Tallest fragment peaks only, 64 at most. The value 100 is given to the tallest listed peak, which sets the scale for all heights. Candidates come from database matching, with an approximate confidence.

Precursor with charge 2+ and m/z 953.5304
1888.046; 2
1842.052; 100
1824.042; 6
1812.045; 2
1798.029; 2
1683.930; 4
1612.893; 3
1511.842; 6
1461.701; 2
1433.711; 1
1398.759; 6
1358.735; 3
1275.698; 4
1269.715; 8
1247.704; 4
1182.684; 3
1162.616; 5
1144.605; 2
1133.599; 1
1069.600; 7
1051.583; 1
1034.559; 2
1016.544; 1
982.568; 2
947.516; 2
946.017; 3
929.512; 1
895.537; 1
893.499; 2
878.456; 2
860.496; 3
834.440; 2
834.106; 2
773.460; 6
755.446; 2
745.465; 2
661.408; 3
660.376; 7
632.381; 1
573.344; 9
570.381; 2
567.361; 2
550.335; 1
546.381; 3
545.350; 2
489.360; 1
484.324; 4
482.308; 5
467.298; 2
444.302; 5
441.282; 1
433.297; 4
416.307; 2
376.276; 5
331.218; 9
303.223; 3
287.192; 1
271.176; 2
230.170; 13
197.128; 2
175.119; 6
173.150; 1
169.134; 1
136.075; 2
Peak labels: {"175.12": "y(1)", "230.17": "whole tag", "271.18": "y(2)-17", "303.22": "a(1)", "331.22": "b(1)", "416.31": "a(2)", "444.30": "b(2)", "467.30": "y(4)-17", "484.32": "y(4)", "545.35": "a(3)", "567.36": "y(5)-64", "573.34": "b(3)", "632.38": "a(4)", "660.38": "b(4)", "745.47": "a(5)", "755.45": "b(5)-18", "773.46": "b(5)", "860.50": "b(6)", "895.54": "y(8)-64", "929.51": "b(7)-18", "947.52": "b(7)", "982.57": "y(9)-64", "1016.54": "b(8)-18", "1034.56": "b(8)", "1069.60": "y(10)-64", "1133.60": "y(10)", "1144.61": "b(9)-18", "1162.62": "b(9)", "1182.68": "y(11)-64", "1247.70": "a(10)", "1269.72": "y(12)-64", "1275.70": "b(10)", "1358.74": "b(11)-64", "1398.76": "y(13)-64", "1511.84": "y(14)-64"}
First choice: [TMT6plex]-TLESISSSQIM[Oxidation]PVIR (secure, 99%)
PTMs: a TMT 6/10/11-plex tag on the N-terminus and oxidation on M11; Precursor error: +1.0 ppm; Intensity explained: 45%; Cleavages seen: 12 of 14; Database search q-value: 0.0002; Protein's organism: Staphylococcus aureus; Order not fixed by the main ion series: P12-I14

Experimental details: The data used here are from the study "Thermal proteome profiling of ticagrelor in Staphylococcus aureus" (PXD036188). Source species: Staphylococcus aureus. Cells or lysate treated with ticagrelor doses, heated across a temperature range; soluble protein collected, processed by modified SP3, trypsin-digested, TMT-labelled, analysed by shotgun LC-MS/MS on a Q Exactive Orbitrap. Sample conditions: tmt mix: ticagrelor doses and temperatures (2D thermal proteome profiling). Digestion of the proteins employed trypsin. The data come from Q Exactive.